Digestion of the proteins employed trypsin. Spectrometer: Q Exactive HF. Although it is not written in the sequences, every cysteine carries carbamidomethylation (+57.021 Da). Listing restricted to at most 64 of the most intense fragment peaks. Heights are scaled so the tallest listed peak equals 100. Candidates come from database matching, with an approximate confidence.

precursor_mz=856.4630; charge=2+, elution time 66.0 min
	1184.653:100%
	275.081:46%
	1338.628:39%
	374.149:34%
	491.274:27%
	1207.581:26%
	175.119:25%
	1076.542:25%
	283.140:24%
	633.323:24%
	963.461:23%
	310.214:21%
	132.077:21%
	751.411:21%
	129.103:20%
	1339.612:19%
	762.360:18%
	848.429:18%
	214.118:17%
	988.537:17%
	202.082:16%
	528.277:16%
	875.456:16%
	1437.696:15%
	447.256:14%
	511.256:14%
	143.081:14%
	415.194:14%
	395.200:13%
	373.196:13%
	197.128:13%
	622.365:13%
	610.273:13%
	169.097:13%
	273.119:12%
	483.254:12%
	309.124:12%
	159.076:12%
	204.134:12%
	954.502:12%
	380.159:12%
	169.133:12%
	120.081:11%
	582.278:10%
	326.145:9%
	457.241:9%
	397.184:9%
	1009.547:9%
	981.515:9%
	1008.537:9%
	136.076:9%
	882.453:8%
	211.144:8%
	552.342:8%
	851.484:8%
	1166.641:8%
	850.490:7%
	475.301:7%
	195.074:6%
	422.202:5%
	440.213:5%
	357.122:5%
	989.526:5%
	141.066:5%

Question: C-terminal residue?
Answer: Lysine, i.e. K.

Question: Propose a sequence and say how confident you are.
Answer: AAASNIPVLIEGESGVGK
Match confidence: very strong, 99%

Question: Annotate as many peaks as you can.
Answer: 129.103 = y1-H2O | 143.081 = b2 | 204.134 = y2 | 214.118 = b3 | 273.119 = internal-ASN | 283.140 = b4-H2O | 310.214 = internal-IPV | 397.184 = b5-H2O | 415.194 = b5 | 447.256 = y5 | 511.256 = b6-NH3 | 528.277 = b6 | 552.342 = internal-PVLIE | 633.323 = y7 | 762.360 = y8 | 875.456 = y9 | 988.537 = y10 | 1166.641 = y12-H2O | 1184.653 = y12

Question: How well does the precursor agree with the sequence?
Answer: The calculated value is m/z 856.4649, and the resulting error is -2.2 ppm.

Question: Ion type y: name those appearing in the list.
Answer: y2, y5, y7, y8, y9, y10 and y12.

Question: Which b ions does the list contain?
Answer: b2, b3, b5 and b6.